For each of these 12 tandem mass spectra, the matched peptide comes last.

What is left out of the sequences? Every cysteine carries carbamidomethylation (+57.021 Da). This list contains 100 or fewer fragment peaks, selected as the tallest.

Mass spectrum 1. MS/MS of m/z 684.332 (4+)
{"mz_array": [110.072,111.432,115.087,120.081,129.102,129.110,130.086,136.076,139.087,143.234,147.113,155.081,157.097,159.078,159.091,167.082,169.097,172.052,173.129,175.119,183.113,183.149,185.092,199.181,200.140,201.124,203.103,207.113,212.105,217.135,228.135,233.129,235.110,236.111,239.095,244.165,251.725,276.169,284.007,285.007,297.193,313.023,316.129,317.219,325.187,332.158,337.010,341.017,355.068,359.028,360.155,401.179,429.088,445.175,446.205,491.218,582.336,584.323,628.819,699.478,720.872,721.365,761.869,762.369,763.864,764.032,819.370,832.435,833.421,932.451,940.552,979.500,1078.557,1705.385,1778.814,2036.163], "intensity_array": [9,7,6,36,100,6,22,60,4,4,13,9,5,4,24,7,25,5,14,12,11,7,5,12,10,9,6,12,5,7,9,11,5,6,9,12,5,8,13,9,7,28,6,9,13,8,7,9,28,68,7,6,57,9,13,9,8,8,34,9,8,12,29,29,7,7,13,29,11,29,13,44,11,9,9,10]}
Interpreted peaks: {"147.113": "y1 +K", "317.219": "y3 +GL", "582.336": "y5 +HQ", "832.435": "y7 +SY", "979.500": "y8 +F", "1078.557": "y9 +V", "761.869": "y13++", "764.032": "y19+++", "276.169": "b2 +FK", "721.365": "b6", "763.864": "b13++", "129.102": "y1-H2O", "130.086": "y1-NH3", "819.370": "b14-H2O++", "297.193": "int. KPA", "332.158": "int. PAY", "445.175": "int. EPSM", "446.205": "int. PAYN", "491.218": "int. PYTE", "110.072": "immonium H", "120.081": "immonium F", "136.076": "immonium Y", "762.369": "y13++ 13C"}
Sequence: FKPAYNPYTEPSMEVFSYHQGLK selected as M+1 (prob. 90%)

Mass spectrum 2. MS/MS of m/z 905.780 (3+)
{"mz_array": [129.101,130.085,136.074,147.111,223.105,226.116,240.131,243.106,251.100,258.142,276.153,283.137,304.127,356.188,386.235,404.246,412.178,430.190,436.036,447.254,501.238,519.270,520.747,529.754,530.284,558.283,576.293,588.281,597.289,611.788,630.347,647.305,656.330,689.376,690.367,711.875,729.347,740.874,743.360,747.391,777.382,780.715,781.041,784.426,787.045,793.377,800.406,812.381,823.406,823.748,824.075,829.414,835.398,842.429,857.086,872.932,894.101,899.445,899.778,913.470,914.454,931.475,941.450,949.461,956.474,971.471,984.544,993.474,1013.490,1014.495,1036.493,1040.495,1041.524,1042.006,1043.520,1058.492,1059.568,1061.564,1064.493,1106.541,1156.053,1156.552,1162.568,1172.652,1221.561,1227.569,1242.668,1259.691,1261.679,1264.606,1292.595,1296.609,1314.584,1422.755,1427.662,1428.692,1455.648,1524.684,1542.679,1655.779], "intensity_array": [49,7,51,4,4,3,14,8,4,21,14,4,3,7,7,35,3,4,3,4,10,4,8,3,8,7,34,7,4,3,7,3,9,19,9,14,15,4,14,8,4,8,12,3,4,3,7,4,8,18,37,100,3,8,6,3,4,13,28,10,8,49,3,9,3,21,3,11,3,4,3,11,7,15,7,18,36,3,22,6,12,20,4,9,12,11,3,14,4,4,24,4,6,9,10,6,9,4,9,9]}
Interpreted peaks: {"147.111": "y1 +K", "276.153": "y2 +E", "404.246": "y3 +K", "519.270": "y4 +D", "576.293": "y5 +G", "689.376": "y6 +I", "931.475": "y8 +NQ", "1059.568": "y9 +K", "530.284": "y9++", "1172.652": "y10 +L", "1259.691": "y11 +S", "630.347": "y11++", "1422.755": "y12 +Y", "711.875": "y12++", "747.391": "y13++ +A", "829.414": "y21+++", "729.347": "b6", "842.429": "b7 +L", "971.471": "b8 +E", "1058.492": "b9 +S", "529.754": "b9++", "1221.561": "b10 +Y", "1292.595": "b11 +A", "1455.648": "b12 +Y", "1542.679": "b13 +S", "1655.779": "b14 +L", "949.461": "b16++ +KN", "1013.490": "b17++ +Q", "1156.053": "b20++ +IGD", "129.101": "y1-H2O", "130.085": "y1-NH3", "258.142": "y2-H2O", "386.235": "y3-H2O", "558.283": "y5-H2O", "800.406": "y7-NH3", "913.470": "y8-H2O", "914.454": "y8-NH3", "1242.668": "y11-NH3", "1106.541": "y19-NH3++", "1040.495": "b9-H2O", "520.747": "b9-H2O++", "1524.684": "b13-H2O", "1264.606": "a11", "1427.662": "a12", "899.445": "prec-H2O+++", "899.778": "prec-NH3+++", "223.105": "int. SY-CO", "243.106": "int. NQ", "251.100": "int. SY", "356.188": "int. NQI", "430.190": "int. GDKE", "501.238": "int. TRNE", "136.074": "immonium Y", "1156.552": "b20++ 13C"}
Sequence: IDTRNELESYAYSLKNQIGDKEK selected as M+1 (prob. 90%)

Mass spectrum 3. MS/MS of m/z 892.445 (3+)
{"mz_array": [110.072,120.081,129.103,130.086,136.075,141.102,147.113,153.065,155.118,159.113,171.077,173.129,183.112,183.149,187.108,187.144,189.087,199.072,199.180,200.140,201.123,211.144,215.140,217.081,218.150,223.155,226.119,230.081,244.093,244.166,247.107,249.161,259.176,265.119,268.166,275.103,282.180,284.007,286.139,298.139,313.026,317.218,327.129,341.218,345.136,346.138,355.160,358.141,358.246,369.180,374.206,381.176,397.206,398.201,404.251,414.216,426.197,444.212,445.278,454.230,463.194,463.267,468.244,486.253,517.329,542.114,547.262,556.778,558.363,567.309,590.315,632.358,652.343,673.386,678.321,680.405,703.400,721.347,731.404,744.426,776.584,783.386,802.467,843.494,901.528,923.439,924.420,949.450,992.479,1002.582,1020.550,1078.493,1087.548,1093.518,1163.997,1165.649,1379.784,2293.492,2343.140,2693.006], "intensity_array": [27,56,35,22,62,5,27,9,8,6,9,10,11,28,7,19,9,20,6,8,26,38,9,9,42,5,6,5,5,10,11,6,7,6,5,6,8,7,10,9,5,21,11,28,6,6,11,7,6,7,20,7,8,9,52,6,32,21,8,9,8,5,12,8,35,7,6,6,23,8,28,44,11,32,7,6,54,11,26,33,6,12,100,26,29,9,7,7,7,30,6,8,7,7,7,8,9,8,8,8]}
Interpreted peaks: {"147.113": "y1 +K", "218.150": "y2 +A", "317.218": "y3 +V", "159.113": "y3++", "404.251": "y4 +S", "517.329": "y5 +I", "632.358": "y6 +D", "703.400": "y7 +A", "802.467": "y8 +V", "901.528": "y9 +V", "1002.582": "y10 +T", "1165.649": "y11 +Y", "129.103": "y1-H2O", "130.086": "y1-NH3", "200.140": "y2-H2O", "201.123": "y2-NH3", "652.343": "b5-H2O", "783.386": "b6-H2O", "171.077": "int. TS-H2O", "187.108": "int. SV", "189.087": "int. TS", "199.072": "int. SE-H2O", "217.081": "int. SE", "247.107": "int. YT-H2O", "265.119": "int. YT", "286.139": "int. VAD", "414.216": "int. LHY", "110.072": "immonium H", "120.081": "immonium F", "136.075": "immonium Y"}
Sequence: (+42.01)-TILHYMGTSTFSEYTVVADISVAK (prob. 90%)

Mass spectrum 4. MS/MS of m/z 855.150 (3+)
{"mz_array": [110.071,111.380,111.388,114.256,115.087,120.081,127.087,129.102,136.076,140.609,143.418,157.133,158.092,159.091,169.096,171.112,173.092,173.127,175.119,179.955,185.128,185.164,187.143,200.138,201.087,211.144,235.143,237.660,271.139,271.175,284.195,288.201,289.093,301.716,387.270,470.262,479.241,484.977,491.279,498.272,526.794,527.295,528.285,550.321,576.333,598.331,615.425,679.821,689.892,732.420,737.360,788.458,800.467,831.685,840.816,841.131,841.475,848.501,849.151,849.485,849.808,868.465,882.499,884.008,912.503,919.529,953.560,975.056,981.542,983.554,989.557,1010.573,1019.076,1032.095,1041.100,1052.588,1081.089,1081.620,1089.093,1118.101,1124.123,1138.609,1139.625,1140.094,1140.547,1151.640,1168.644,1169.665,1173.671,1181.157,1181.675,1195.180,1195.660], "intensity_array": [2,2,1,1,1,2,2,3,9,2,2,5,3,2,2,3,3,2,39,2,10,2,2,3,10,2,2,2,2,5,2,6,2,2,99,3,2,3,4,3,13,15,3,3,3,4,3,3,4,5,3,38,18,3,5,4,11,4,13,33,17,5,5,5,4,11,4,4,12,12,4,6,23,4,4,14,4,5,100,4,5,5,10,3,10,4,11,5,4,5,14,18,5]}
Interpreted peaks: {"175.119": "y1 +R", "288.201": "y2 +L", "387.270": "y3 +V", "800.467": "y7", "848.501": "y16++", "884.008": "y17++ +A", "919.529": "y18++ +A", "983.554": "y19++ +Q", "1019.076": "y20++ +A", "788.458": "y23+++ +VAR", "201.087": "b2 +AE", "527.295": "b5 +VAR", "598.331": "b6 +A", "868.465": "b9 +QAA", "981.542": "b10 +L", "491.279": "b10++", "1052.588": "b11 +A", "526.794": "b11++", "1151.640": "b12 +V", "576.333": "b12++", "689.892": "b14++ +NI", "882.499": "b18++", "1089.093": "b22++", "1138.609": "b23++ +V", "1195.180": "b24++ +L", "158.092": "y1-NH3", "271.175": "y2-NH3", "1010.573": "y9-NH3", "1081.620": "y10-NH3", "1168.644": "y11-NH3", "975.056": "y19-NH3++", "1124.123": "y22-NH3++", "1173.671": "y23-NH3++", "173.092": "a2", "849.151": "prec-H2O+++", "849.485": "prec-NH3+++", "157.133": "int. AL-CO", "171.112": "int. VA", "185.128": "int. AL", "271.139": "int. AQA", "284.195": "int. LAV"}
Sequence: AEVARAQAALAVNISAARGLQDVLR (prob. 99%)

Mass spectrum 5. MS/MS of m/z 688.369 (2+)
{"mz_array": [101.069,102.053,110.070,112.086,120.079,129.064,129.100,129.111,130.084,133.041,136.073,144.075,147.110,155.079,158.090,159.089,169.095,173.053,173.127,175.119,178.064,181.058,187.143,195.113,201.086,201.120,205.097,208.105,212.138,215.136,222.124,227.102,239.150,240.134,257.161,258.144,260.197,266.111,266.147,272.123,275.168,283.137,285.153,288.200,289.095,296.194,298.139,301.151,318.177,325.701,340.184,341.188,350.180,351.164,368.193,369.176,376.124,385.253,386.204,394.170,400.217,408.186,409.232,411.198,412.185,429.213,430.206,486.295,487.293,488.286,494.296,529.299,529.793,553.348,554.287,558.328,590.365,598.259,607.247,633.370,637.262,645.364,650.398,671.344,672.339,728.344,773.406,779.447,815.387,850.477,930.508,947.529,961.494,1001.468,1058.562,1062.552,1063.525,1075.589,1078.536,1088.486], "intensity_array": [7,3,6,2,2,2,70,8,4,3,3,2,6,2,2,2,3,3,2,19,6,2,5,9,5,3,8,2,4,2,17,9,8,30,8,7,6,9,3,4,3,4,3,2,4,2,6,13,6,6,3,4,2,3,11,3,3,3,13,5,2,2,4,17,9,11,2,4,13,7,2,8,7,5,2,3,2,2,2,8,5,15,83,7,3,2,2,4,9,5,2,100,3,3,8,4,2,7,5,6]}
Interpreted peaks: {"175.119": "y1 +R", "288.200": "y2 +L", "385.253": "y3 +P", "553.348": "y5 +PA", "650.398": "y6 +P", "325.701": "y6++", "779.447": "y7 +E", "850.477": "y8 +A", "947.529": "y9 +P", "1075.589": "y10 +Q", "173.053": "b1 +(+43.01)-E", "301.151": "b2 +K", "429.213": "b3 +Q", "158.090": "y1-NH3", "633.370": "y6-NH3", "930.508": "y9-NH3", "1058.562": "y10-NH3", "529.299": "y10-H2O++", "529.793": "y10-NH3++", "283.137": "b2-H2O", "411.198": "b3-H2O", "412.185": "b3-NH3", "195.113": "int. PP", "201.086": "int. AE", "227.102": "int. EP", "257.161": "int. KQ", "298.139": "int. PAE", "101.069": "immonium Q", "102.053": "immonium E", "112.086": "immonium R-NH3"}
Sequence: (+43.01)-EKQPAEPPAPLR (prob. 99%)

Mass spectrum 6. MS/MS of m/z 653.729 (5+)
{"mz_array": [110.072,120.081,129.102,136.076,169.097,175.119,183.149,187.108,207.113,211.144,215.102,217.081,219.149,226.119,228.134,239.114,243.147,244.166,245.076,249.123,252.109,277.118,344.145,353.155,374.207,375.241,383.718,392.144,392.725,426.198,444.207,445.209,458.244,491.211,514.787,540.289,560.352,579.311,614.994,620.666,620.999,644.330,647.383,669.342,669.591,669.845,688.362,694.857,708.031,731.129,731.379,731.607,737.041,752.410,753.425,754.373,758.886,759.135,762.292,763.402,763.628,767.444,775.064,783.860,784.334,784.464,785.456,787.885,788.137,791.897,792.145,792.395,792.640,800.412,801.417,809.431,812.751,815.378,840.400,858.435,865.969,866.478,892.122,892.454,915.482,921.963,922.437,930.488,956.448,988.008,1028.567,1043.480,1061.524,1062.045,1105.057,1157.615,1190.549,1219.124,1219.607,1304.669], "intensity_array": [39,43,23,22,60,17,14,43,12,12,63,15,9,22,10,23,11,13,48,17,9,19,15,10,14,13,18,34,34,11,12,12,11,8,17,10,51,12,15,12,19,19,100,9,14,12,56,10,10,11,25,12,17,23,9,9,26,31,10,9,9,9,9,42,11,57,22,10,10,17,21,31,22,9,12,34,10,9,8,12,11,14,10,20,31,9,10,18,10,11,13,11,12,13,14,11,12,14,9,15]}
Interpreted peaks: {"175.119": "y1 +R", "560.352": "y5", "647.383": "y6 +S", "392.725": "y7++ +H", "915.482": "y8 +M", "458.244": "y8++", "1028.567": "y9 +L", "514.787": "y9++", "1157.615": "y10 +E", "579.311": "y10++", "1304.669": "y11 +F", "688.362": "y12++ +A", "752.410": "y13++ +K", "809.431": "y14++ +N", "865.969": "y15++ +I", "930.488": "y16++ +E", "620.666": "y16+++", "988.008": "y17++ +D", "708.031": "y18+++ +F", "1105.057": "y19++ +S", "737.041": "y19+++", "812.751": "y21+++ +NL", "858.435": "y22+++ +H", "892.122": "y23+++ +T", "215.102": "b2 +VD", "344.145": "b3 +E", "491.211": "b4 +F", "383.718": "y7-H2O++", "644.330": "y11-NH3++", "815.378": "b14-NH3++", "187.108": "a2", "217.081": "int. DE-CO", "228.134": "int. NL", "239.114": "int. TH", "243.147": "int. NK", "245.076": "int. DE", "249.123": "int. EF-CO", "252.109": "int. HN", "277.118": "int. EF", "353.155": "int. THN", "392.144": "int. DEF", "110.072": "immonium H", "120.081": "immonium F", "620.999": "y16+++ 13C", "866.478": "y15++ 13C", "892.454": "y23+++ 13C"}
Sequence: VDEFVTHNLSFDEINKAFELMHSGKSIR selected as M+1 (prob. 90%)

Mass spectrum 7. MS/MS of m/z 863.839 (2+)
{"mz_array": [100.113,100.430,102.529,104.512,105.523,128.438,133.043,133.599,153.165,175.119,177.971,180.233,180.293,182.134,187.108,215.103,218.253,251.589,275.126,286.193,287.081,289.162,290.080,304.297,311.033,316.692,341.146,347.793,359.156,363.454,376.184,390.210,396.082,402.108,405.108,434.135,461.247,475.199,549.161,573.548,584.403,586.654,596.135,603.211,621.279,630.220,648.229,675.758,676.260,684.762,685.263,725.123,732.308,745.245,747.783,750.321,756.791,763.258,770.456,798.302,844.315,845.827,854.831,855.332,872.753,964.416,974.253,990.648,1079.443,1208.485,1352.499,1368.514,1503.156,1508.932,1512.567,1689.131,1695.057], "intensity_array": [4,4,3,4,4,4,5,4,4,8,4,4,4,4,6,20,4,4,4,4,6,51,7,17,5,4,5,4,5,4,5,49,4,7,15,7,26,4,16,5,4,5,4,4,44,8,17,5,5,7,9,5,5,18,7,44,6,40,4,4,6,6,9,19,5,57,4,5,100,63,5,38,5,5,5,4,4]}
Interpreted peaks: {"175.119": "y1 +R", "289.162": "y3 +GG", "390.210": "y4 +T", "461.247": "y5 +A", "621.279": "y6 +C", "750.321": "y7 +E", "964.416": "y9 +VD", "1079.443": "y10 +D", "1208.485": "y11 +E", "1368.514": "y12 +C", "684.762": "y12++", "1512.567": "y14 +GS", "756.791": "y14++", "215.103": "b2 +VN(+0.98)", "359.156": "b4 +GS", "648.229": "b6 +CE", "763.258": "b7 +D", "732.308": "y7-H2O", "675.758": "y12-H2O++", "747.783": "y14-H2O++", "341.146": "b4-H2O", "630.220": "b6-H2O", "745.245": "b7-H2O", "844.315": "b8-H2O", "187.108": "a2", "854.831": "prec-H2O++", "290.080": "int. CE", "405.108": "int. CED", "434.135": "int. GSCE", "133.043": "immonium C(cam)", "676.260": "y12-H2O++ 13C", "685.263": "y12++ 13C"}
Sequence: VN(+0.98)GSCEDVDECATGGR (prob. 99%)

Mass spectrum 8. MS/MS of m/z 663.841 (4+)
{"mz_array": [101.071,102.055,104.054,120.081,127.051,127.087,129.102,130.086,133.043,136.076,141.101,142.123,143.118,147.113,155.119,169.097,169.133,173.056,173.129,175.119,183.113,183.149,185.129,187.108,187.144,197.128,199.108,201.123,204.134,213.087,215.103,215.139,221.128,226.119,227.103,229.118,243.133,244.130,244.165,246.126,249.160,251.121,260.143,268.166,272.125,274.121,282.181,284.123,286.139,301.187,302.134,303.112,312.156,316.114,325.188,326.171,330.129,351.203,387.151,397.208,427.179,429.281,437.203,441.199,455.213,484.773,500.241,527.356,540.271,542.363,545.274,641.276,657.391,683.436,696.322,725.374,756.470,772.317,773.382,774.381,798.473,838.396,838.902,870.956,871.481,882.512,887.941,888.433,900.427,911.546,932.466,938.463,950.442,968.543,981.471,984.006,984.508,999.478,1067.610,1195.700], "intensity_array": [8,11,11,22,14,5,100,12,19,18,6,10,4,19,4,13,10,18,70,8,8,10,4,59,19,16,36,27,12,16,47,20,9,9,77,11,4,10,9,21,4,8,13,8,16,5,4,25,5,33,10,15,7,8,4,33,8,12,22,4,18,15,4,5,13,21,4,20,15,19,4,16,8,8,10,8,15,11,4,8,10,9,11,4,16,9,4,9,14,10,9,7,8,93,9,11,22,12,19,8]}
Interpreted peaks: {"147.113": "y1 +K", "244.165": "y2 +P", "301.187": "y3 +G", "429.281": "y4 +K", "542.363": "y5 +I", "657.391": "y6 +D", "756.470": "y7 +V", "871.481": "y8 +D", "968.543": "y9 +P", "484.773": "y9++", "1067.610": "y10 +V", "1195.700": "y11 +K", "870.956": "y16++", "984.006": "y18++ +PE", "173.056": "b2 +GD", "272.125": "b3 +V", "387.151": "b4 +D", "129.102": "y1-H2O", "130.086": "y1-NH3", "244.130": "a3", "284.123": "int. DVS-H2O", "286.139": "int. VEG", "302.134": "int. DVS", "312.156": "int. VPD", "316.114": "int. EGE", "326.171": "int. PEV", "330.129": "int. DVD", "427.179": "int. PDVD", "455.213": "int. PEVE", "641.276": "int. PEVEGE", "102.055": "immonium E", "104.054": "immonium M", "984.508": "y18++ 13C"}
Sequence: GDVDVSLPEVEGEMKVPDVDIKGPK (prob. 99%)

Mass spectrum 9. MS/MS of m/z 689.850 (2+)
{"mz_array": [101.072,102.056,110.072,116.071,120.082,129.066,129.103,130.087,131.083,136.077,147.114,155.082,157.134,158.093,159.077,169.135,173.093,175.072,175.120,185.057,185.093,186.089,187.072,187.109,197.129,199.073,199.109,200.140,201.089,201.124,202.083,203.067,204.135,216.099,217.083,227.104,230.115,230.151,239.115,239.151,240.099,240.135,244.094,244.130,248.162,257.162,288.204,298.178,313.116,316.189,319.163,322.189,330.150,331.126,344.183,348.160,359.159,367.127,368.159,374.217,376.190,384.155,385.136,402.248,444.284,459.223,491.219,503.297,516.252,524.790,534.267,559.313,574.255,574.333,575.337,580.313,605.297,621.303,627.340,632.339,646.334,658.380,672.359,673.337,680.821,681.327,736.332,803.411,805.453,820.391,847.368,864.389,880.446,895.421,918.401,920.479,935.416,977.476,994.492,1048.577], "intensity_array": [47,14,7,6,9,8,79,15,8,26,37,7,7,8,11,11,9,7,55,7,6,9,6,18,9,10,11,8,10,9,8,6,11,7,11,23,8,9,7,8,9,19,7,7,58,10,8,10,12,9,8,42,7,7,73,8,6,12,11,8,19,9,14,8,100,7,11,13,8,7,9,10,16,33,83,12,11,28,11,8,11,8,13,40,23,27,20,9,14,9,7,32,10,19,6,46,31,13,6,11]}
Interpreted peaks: {"147.114": "y1 +K", "248.162": "y2 +T", "444.284": "y4 +PV", "559.313": "y5 +D", "658.380": "y6 +V", "805.453": "y7 +F", "920.479": "y8 +N(+0.98)", "1048.577": "y9 +K", "524.790": "y9++", "632.339": "y11++ +SQ", "203.067": "b2 +DS", "331.126": "b3 +Q", "459.223": "b4 +K", "574.255": "b5 +N(+0.98)", "820.391": "b7 +FV", "935.416": "b8 +D", "129.103": "y1-H2O", "130.087": "y1-NH3", "230.151": "y2-H2O", "185.057": "b2-H2O", "313.116": "b3-H2O", "175.072": "a2", "298.178": "int. PVT", "101.072": "immonium Q", "120.082": "immonium F"}
Sequence: DSQKN(+0.98)FVDPVTK (prob. 99%)

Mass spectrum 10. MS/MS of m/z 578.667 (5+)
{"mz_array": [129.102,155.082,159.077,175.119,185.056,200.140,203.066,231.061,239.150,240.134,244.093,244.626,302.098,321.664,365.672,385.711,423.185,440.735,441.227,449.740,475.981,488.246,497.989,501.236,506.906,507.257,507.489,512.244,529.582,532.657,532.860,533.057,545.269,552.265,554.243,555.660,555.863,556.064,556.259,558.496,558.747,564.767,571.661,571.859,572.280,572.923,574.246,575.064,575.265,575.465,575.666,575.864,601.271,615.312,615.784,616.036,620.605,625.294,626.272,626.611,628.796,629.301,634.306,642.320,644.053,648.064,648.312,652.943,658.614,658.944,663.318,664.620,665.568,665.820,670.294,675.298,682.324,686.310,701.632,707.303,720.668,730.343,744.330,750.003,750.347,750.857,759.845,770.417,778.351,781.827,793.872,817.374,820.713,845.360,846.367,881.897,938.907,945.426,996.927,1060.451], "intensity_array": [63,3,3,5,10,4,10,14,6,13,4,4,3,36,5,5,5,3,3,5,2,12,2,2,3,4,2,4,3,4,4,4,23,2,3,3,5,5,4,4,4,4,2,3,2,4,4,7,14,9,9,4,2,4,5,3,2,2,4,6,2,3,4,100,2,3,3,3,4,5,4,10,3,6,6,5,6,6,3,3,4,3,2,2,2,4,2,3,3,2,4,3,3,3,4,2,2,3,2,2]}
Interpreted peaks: {"175.119": "y1 +R", "488.246": "y4 +PSE", "244.626": "y4++", "545.269": "y5 +G", "642.320": "y6 +P", "321.664": "y6++", "770.417": "y7 +K", "385.711": "y7++", "449.740": "y8++ +Q", "507.257": "y9++ +D", "564.767": "y10++ +D", "628.796": "y11++ +Q", "686.310": "y12++ +D", "750.347": "y13++ +K", "793.872": "y14++ +S", "529.582": "y14+++", "572.280": "y15+++ +K", "634.306": "y17+++ +GE", "663.318": "y18+++ +S", "682.324": "y19+++ +G", "720.668": "y20+++ +D", "820.713": "y23+++ +KGD", "532.657": "y25^5 +AK", "555.660": "y26^5 +D", "231.061": "b2 +DD", "302.098": "b3 +A", "615.312": "b6 +KKG", "730.343": "b7 +D", "365.672": "b7++", "845.360": "b8 +D", "423.185": "b8++", "759.845": "b15++", "506.906": "b15+++", "817.374": "b16++ +D", "938.907": "b18++ +QD", "626.272": "b18+++", "664.620": "b19+++ +D", "1060.451": "b20++ +Q", "707.303": "b20+++", "750.003": "b21+++ +K", "625.294": "y6-NH3", "440.735": "y8-H2O++", "441.227": "y8-NH3++", "556.259": "y10-NH3++", "750.857": "b15-H2O++", "203.066": "a2", "575.064": "prec-H2O^5", "575.265": "prec-NH3^5", "155.082": "int. PG", "200.140": "int. AK", "244.093": "int. DQ", "532.860": "y25^5 13C", "533.057": "y25^5 13C2", "555.863": "y26^5 13C", "556.064": "y26^5 13C2", "575.465": "prec-NH3^5 13C", "575.666": "prec-NH3^5 13C2", "575.864": "prec-NH3^5 13C3", "626.611": "b18+++ 13C", "629.301": "y11++ 13C"}
Sequence: DDAKKGDDGSGEKSKDQDDQKPGPSER (prob. 99%)

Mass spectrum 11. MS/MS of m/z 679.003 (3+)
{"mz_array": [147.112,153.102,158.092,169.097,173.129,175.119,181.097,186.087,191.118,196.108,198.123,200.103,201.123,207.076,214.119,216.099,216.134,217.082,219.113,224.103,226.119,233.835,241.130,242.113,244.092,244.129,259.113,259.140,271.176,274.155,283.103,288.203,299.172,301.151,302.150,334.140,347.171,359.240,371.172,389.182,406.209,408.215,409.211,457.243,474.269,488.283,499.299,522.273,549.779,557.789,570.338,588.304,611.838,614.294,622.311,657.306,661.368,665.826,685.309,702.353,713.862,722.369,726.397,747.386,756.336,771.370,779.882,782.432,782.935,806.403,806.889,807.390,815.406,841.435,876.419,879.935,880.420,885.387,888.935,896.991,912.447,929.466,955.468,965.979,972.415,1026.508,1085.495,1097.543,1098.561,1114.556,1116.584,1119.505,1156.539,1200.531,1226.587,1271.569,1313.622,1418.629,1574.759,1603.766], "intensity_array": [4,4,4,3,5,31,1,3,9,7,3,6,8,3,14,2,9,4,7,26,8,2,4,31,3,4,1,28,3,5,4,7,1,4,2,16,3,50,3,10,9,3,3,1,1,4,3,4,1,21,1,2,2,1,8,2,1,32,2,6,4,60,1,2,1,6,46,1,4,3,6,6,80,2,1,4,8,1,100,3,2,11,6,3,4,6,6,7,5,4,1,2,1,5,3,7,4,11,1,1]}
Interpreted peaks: {"175.119": "y1 +R", "288.203": "y2 +L", "359.240": "y3 +A", "474.269": "y4 +D", "588.304": "y5 +N", "702.353": "y6 +N", "522.273": "y9++ +ANR", "557.789": "y10++ +A", "622.311": "y11++ +E", "665.826": "y12++ +S", "722.369": "y13++ +L", "779.882": "y14++ +D", "815.406": "y15++ +A", "888.935": "y16++ +F", "259.140": "b2 +(+43.01)-SK", "406.209": "b3 +F", "158.092": "y1-NH3", "271.176": "y2-NH3", "457.243": "y4-NH3", "841.435": "y7-NH3", "955.468": "y8-NH3", "1026.508": "y9-NH3", "1097.543": "y10-NH3", "1226.587": "y11-NH3", "1313.622": "y12-NH3", "713.862": "y13-NH3++", "771.370": "y14-NH3++", "806.403": "y15-H2O++", "806.889": "y15-NH3++", "879.935": "y16-H2O++", "880.420": "y16-NH3++", "241.130": "b2-H2O", "242.113": "b2-NH3", "389.182": "b3-NH3", "173.129": "int. LS-CO", "186.087": "int. AN", "191.118": "int. FA-CO", "201.123": "int. LS", "217.082": "int. SE", "219.113": "int. FA", "334.140": "int. FAD", "807.390": "y15-NH3++ 13C"}
Sequence: (+43.01)-SKFADLSEAANRNNDALR (prob. 98%)

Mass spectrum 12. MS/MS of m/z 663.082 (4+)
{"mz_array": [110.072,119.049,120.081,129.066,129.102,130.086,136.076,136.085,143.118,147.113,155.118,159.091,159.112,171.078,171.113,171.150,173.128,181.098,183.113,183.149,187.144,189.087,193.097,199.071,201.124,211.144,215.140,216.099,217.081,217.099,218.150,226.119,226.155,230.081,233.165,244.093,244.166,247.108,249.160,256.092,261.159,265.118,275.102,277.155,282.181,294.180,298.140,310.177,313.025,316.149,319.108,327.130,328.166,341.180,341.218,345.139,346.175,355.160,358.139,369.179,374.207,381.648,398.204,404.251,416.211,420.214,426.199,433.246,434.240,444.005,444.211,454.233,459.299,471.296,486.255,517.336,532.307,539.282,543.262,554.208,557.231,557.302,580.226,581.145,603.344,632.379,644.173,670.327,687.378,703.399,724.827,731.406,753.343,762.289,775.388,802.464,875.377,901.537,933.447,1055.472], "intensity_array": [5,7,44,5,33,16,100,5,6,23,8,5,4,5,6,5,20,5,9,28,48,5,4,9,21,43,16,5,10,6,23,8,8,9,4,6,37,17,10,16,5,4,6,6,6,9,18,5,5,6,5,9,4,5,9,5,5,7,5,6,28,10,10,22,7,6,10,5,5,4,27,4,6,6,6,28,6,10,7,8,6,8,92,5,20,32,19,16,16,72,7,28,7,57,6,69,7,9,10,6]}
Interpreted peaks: {"147.113": "y1 +K", "218.150": "y2 +A", "159.112": "y3++ +V", "404.251": "y4 +S", "517.336": "y5 +I", "703.399": "y7 +AD", "802.464": "y8 +V", "901.537": "y9 +V", "215.140": "b2 +TI", "775.388": "b6", "933.447": "b8 +GT", "129.102": "y1-H2O", "130.086": "y1-NH3", "201.124": "y2-NH3", "187.144": "a2", "298.140": "int. DIS-H2O", "316.149": "int. DIS", "110.072": "immonium H", "120.081": "immonium F", "136.076": "immonium Y"}
Sequence: TILHYM(+15.99)GTSTFSEYTVVADISVAK (prob. 90%)

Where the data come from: Sample: Homo sapiens. Enzyme used for proteolysis: trypsin. Fragmentation was carried out by HCD.